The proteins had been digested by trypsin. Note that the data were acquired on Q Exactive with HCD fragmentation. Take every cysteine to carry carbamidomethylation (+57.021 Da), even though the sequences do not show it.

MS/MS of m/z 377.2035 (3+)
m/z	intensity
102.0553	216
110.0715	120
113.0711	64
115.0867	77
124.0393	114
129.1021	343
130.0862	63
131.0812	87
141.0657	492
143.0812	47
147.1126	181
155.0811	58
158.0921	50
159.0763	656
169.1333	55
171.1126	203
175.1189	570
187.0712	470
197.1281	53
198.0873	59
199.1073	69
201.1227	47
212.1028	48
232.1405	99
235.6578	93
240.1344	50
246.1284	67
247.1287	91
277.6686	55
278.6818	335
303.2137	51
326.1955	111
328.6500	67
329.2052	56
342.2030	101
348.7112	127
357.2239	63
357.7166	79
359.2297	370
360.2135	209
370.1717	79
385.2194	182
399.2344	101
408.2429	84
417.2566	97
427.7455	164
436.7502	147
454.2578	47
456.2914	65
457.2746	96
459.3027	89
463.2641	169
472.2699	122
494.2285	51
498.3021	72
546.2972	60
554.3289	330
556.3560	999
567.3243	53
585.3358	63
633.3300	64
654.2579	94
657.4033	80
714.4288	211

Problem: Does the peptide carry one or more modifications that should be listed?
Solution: None to report.

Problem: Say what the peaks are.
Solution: 175.12 [y1], 232.14 [y2], 459.30 [y4], 556.36 [y5], 278.68 [y5 2+], 657.40 [y6], 329.21 [y6 2+], 714.43 [y7], 357.72 [y7 2+], 408.24 [y8 2+], 436.75 [y9 2+], 472.27 [y10 2+], 187.07 [b2], 158.09 [y1-NH3], 348.71 [y7-H2O 2+], 399.23 [y8-H2O 2+], 427.75 [y9-H2O 2+], 463.26 [y10-H2O 2+], 159.08 [a2], 169.13 [PV-CO internal], 171.11 [TP-CO internal], 197.13 [PV internal], 199.11 [TP internal], 102.06 [immonium E]

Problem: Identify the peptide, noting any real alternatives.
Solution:
* GEAGTGTPVKGR	very high, 99%

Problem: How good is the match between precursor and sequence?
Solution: The calculated m/z is 377.2035, so the error is -0.1 ppm.

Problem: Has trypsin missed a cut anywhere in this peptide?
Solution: 1 left uncut: after K10.

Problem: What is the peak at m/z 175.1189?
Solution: m/z 175.1189 is assigned as y1, that is, the last residue (R), charge 1+.

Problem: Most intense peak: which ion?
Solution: Peak m/z 556.3560 -> y5: the last 5 residues (PVKGR), charge 1+.